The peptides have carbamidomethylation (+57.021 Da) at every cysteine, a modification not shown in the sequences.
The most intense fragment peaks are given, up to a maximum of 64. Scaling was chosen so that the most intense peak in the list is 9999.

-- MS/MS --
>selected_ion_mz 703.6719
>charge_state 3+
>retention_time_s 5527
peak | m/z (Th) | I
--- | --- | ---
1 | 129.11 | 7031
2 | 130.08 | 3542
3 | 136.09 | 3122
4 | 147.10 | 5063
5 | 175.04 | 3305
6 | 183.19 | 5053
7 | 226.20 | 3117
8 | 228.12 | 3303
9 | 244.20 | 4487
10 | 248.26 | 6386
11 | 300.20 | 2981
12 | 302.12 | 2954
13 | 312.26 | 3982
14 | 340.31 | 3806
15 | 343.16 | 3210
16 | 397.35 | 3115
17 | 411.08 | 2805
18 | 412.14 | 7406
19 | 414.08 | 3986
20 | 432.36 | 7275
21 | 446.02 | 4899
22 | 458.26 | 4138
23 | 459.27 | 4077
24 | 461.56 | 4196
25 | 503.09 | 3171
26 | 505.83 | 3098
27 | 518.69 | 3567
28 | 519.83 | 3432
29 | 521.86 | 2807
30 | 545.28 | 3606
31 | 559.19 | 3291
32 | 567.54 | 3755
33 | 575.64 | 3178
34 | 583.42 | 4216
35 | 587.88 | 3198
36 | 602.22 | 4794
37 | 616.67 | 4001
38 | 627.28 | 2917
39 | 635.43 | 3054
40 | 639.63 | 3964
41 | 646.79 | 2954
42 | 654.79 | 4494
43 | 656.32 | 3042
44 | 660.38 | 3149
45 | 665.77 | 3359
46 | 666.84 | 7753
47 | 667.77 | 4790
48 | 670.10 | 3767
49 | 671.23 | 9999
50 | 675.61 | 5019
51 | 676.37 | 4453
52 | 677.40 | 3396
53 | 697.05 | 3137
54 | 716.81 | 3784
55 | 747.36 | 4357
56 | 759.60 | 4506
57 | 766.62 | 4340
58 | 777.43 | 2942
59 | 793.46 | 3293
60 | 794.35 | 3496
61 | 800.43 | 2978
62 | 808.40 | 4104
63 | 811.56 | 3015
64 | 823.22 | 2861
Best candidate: RWS(+79.97)PFHENESVTTPITK (confidence 99%)
Molecular formula: C91H138N25O31P; Calculated mass: 2107.9728 Da; Backbone bonds with an ion: 9 of 16; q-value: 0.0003; Protein: Mitosis inhibitor protein kinase SWE1 (SWE1, P32944); Protein positions: 109-125; Protein's organism: Saccharomyces cerevisiae; Measured neutral mass: 2107.994 Da
Labelled peaks: 129.11 a1 or y1-H2O, 147.10 y1, 248.26 y2, 343.16 b2, 458.26 y4, 545.28 y10++, 559.19 y5, 627.28 b10-H3PO4++, 660.38 y6, 671.23 prec-H3PO4+++, 759.60 y7, 777.43 b13-H3PO4++, 800.43 y14++

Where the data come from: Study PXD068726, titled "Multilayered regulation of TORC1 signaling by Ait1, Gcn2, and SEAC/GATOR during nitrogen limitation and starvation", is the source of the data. The sample derives from Saccharomyces cerevisiae. The proteins were cleaved with trypsin. Spectra from Orbitrap Fusion Lumos. Expect fragment mass errors of up to 0.5 m/z.